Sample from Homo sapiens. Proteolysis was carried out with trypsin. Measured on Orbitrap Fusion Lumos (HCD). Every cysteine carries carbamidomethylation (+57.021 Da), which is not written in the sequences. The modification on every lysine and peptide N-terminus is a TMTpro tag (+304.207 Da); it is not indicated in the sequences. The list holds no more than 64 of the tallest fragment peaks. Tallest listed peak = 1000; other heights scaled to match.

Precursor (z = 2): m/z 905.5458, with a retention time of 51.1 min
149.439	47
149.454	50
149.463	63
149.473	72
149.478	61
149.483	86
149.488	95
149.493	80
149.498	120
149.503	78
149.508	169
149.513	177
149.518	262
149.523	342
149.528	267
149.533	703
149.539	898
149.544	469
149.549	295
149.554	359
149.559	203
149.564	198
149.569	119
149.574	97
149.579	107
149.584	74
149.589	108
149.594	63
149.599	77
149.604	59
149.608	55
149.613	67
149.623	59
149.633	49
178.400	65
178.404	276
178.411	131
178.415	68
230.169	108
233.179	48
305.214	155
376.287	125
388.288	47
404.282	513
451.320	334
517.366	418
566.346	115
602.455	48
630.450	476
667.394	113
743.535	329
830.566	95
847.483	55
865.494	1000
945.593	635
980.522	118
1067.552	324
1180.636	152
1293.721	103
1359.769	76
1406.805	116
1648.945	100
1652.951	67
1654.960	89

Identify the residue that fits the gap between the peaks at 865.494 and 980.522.
The distance between the peaks is 115.028, which fits the residue mass of aspartate (D), 115.027.

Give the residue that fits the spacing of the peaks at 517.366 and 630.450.
The observed gap, 113.084, agrees with the residue mass of leucine or isoleucine (L/I), 113.084.

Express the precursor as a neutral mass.
By the relation M = (m/z − 1.00728) × 2, M is 1809.077 Da.

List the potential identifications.
VLLISDPTTDK [99%]

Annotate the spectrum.
y1 (451.320), y2 (566.346), y3 (667.394), y5 (865.494), y6 (980.522), y7 (1067.552), y8 (1180.636), y9 (1293.721), y10 (1406.805), b1 (404.282), b2 (517.366), b3 (630.450), b4 (743.535), b5 (830.566), b6 (945.593), b10 (1359.769), y5-H2O (847.483), a1 (376.287), a3 (602.455), whole tag (305.214)